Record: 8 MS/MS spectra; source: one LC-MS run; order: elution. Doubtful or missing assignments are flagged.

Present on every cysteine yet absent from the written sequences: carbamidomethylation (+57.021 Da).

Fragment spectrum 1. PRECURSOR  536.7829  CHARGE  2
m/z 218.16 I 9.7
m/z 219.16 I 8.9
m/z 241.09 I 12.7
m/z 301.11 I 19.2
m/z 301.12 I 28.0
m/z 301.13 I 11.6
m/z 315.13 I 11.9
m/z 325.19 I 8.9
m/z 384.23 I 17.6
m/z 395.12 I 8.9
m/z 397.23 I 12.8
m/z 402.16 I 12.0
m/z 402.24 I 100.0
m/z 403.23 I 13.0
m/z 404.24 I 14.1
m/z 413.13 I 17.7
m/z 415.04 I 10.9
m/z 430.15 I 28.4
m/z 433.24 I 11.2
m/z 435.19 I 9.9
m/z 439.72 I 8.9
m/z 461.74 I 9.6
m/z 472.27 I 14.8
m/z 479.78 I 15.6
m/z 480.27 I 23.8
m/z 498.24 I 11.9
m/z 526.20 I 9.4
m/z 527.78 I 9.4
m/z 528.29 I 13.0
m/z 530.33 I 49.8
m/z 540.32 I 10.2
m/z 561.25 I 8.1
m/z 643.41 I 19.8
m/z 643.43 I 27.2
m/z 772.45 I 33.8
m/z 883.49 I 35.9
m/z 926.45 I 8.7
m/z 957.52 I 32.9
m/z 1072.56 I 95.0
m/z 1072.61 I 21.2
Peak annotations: y4 (402.24); y5 +K (530.33); y6 +I (643.41); y7 +E (772.45); y9 +GQ (957.52); b3 +N(+0.98)GQ (301.12); b4 +E (430.15); b9 (926.45); y4-H2O (384.23); y8-NH3 (883.49); b4-NH3 (413.13); b5-NH3 (526.20); a4 (402.16); parent-H2O++ (527.78); parent (1072.56); int GQE (315.13)
Proposed peptide: N(+0.98)GQEIKPSAK, probability 95%
Calculated mass: 1071.5560 Da | Mass error: -4.5 ppm | Cleavages seen: 6 of 9 | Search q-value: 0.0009 | Precursor neutral mass: 1071.551 Da | Residues whose order the peaks leave open: G2-Q3, P7-A9

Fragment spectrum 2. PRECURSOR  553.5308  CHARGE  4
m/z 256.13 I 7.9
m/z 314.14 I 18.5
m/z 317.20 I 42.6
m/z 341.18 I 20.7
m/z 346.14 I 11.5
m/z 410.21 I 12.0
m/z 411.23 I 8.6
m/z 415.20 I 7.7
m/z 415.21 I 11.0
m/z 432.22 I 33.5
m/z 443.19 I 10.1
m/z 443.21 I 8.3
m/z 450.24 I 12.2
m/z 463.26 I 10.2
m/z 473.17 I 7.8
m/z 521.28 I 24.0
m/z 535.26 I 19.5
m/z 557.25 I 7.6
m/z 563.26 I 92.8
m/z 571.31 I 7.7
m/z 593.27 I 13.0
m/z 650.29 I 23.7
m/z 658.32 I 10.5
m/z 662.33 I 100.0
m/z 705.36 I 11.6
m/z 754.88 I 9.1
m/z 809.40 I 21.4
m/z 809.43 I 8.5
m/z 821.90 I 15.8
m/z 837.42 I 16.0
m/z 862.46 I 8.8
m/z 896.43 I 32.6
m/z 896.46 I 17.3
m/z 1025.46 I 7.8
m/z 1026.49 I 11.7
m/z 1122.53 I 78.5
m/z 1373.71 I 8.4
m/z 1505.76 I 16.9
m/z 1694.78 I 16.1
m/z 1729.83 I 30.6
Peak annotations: none made
Proposed peptide: not identified
Precursor neutral mass: 2210.094 Da

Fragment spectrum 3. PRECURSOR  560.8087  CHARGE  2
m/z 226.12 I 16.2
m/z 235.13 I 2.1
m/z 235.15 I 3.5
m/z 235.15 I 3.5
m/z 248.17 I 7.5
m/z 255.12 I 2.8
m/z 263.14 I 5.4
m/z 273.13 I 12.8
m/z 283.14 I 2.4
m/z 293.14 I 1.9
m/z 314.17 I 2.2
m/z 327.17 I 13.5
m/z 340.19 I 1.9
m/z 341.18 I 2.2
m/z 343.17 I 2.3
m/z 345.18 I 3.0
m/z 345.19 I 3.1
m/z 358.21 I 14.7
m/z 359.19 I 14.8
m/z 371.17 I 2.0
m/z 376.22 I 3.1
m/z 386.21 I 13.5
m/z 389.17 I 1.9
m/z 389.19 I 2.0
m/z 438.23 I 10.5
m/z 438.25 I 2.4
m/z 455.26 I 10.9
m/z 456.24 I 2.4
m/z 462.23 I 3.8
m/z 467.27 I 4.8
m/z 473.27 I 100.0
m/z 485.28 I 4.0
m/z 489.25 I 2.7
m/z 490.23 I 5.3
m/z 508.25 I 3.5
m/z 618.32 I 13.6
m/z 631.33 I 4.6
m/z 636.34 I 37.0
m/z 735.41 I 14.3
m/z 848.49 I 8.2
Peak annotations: y3 +QTK (376.22); y4 +P (473.27); y5 +Y (636.34); y6 +V (735.41); y7 +I (848.49); b2 +(+27.99)-ML (273.13); b3 +I (386.21); b4 +V (485.28); y3-H2O (358.21); y3-NH3 (359.19); y4-H2O (455.26); y4-NH3 (456.24); y5-H2O (618.32); b4-H2O (467.27); int PQ (226.12); int VY-CO (235.15); int VY (263.14); int PQT (327.17); int YPQT (490.23)
Proposed peptide: (+27.99)-MLIVYPQTK, probability 85%; none of these, probability 15%
Calculated mass: 1119.5998 Da | Mass error: +2.7 ppm | Cleavages seen: 5 of 8 | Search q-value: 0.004 | Precursor neutral mass: 1119.603 Da | Residues whose order the peaks leave open: M1-L2, Q7-K9

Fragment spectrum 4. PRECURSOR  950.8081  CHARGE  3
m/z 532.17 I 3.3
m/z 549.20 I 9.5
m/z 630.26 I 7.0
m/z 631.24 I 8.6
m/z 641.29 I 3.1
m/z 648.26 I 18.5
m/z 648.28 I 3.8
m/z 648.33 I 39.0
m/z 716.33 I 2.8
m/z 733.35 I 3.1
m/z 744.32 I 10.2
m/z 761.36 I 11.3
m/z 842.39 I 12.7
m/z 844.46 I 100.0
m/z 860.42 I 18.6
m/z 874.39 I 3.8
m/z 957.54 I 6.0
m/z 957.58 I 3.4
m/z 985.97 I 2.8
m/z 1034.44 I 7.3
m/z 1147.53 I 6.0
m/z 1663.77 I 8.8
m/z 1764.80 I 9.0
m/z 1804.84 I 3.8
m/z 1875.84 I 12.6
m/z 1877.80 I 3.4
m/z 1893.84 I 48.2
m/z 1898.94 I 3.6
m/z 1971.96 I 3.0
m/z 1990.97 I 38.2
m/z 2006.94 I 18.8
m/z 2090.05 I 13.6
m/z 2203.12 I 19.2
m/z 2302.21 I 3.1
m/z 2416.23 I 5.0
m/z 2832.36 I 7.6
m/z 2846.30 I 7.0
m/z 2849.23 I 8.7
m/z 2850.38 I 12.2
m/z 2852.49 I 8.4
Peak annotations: y5 (648.33); y7 +PV (844.46); y8 +I (957.54); y17 (1990.97); y18 +V (2090.05); y19 +L (2203.12); y20 +V (2302.21); y21 +N (2416.23); b5 (549.20); b6 +V (648.26); b7 +L (761.36); b8 +V (860.42); b15 (1663.77); b16 +T (1764.80); b17 +E (1893.84); b18 +I (2006.94); b5-NH3 (532.17); b6-H2O (630.26); b6-NH3 (631.24); b7-NH3 (744.32); b16-NH3++ (874.39); b17-H2O (1875.84); a7 (733.35); parent (2850.38)
Proposed peptide: SSEMNVLVP(+15.99)NKDGEFTEIPVPEQFK, probability 35%; none of these, probability 65%
Precursor neutral mass: 2849.402 Da

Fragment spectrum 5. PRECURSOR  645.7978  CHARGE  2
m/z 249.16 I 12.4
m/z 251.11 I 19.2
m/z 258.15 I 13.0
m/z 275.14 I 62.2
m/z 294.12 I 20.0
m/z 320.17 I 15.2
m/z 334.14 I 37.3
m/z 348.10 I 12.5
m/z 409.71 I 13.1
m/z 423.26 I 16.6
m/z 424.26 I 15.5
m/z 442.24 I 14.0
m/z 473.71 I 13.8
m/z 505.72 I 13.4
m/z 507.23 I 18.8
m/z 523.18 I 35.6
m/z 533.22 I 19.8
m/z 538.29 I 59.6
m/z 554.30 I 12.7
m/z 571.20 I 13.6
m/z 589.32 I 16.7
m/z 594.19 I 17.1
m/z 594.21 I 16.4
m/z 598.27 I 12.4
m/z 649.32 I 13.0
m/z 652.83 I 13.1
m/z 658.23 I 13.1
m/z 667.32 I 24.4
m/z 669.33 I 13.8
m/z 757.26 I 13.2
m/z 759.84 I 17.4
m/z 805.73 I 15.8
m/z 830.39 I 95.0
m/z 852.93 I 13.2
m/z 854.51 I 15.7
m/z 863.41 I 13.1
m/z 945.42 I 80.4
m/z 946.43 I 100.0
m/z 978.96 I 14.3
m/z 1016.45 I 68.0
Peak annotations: y3 +YIK (423.26); y4 +D (538.29); y5 +E (667.32); y6 +Y (830.39); y7 +D (945.42); y8 +A (1016.45); b2 +(+27.99)-VF (275.14); y5-H2O (649.32); int FAD (334.14)
Proposed peptide: (+27.99)-VFADYEDYIK, probability 80%; none of these, probability 20%
Precursor neutral mass: 1289.581 Da

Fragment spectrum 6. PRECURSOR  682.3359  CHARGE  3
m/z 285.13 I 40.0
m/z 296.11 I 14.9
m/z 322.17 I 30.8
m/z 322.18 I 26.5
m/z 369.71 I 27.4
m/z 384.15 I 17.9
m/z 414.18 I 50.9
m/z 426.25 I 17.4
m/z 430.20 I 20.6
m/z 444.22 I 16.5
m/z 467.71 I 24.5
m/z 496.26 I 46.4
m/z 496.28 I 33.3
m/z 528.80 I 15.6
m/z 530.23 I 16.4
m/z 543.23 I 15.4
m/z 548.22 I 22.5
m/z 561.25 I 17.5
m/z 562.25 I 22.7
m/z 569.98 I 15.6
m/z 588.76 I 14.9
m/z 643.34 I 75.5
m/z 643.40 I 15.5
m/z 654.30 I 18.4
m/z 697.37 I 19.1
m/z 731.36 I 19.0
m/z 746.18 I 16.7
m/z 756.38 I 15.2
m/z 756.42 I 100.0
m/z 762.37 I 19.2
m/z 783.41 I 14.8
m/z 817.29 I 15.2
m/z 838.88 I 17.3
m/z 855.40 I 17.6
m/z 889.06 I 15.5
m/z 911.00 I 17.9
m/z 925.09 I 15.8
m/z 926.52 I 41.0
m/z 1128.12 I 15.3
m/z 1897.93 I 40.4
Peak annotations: none made
Proposed peptide: not identified
Precursor neutral mass: 2043.986 Da

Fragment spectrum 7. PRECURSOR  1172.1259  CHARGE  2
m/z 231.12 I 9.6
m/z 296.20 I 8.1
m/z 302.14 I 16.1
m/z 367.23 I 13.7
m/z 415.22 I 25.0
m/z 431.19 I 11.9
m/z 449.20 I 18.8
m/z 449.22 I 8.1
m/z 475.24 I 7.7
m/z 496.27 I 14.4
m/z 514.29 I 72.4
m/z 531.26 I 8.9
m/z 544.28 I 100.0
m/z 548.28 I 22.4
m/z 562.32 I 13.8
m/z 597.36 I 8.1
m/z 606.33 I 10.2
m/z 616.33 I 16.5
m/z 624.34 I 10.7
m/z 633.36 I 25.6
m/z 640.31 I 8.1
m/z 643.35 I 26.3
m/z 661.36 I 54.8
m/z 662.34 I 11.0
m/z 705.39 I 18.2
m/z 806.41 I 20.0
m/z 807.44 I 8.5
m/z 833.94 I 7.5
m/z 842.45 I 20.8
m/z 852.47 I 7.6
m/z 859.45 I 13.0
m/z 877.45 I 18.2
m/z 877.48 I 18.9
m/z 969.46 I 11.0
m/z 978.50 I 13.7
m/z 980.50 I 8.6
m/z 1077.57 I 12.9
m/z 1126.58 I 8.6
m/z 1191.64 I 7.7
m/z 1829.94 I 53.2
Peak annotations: y4 (562.32); y7 +TVS(+27.99) (877.45); y9 +SL (1077.57); y11++ +GL (624.34); y17 (1829.94); b5 (514.29); y7-H2O (859.45); b3-H2O (296.20); b4-H2O (367.23); b5-H2O (496.27); int TVS(+27.99)V (415.22)
Proposed peptide: TVIAELPPSSTGLSLTVS(+27.99)VCRK, probability 15%; TVIAELPPSSTGLSLTVSVCRK(+27.99), probability 15%; TVIAELPPSSTGLSLT(+27.99)VSVCRK, probability 10%; none of these, probability 60%
Precursor neutral mass: 2342.237 Da

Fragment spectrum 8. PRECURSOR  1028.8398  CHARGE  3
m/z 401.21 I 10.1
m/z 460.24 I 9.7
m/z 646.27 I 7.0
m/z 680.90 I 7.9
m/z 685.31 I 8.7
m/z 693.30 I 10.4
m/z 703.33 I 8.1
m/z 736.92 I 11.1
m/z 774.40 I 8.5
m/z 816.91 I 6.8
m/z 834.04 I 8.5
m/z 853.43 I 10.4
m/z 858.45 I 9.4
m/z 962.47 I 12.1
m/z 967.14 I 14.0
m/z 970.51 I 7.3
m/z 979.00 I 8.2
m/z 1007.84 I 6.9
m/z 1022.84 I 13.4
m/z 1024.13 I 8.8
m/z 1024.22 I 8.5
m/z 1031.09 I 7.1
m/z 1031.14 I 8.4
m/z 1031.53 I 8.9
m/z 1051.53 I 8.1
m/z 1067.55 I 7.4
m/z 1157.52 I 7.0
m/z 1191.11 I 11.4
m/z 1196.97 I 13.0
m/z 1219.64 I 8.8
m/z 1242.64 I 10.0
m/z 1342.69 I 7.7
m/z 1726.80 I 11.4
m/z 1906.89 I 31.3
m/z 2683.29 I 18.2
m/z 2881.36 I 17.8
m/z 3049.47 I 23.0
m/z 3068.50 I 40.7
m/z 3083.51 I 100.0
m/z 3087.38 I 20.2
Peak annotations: y10 (1157.52); y17 (1906.89); y21++ (1191.11); y24 +SNT (2683.29); b4 (401.21); b7 +SNT (703.33); b7-H2O (685.31); parent-NH3+++ (1022.84); parent (3083.51)
Proposed peptide: SVDVSNTTFLLMAASIYLHEMNTDAALR as its M+1 isotope, probability 30%; none of these, probability 70%
Precursor neutral mass: 3083.498 Da (M+1 peak)

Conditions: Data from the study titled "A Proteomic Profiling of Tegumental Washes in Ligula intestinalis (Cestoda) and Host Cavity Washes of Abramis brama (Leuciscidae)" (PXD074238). The digestion used trypsin. MS instrument: timsTOF Pro.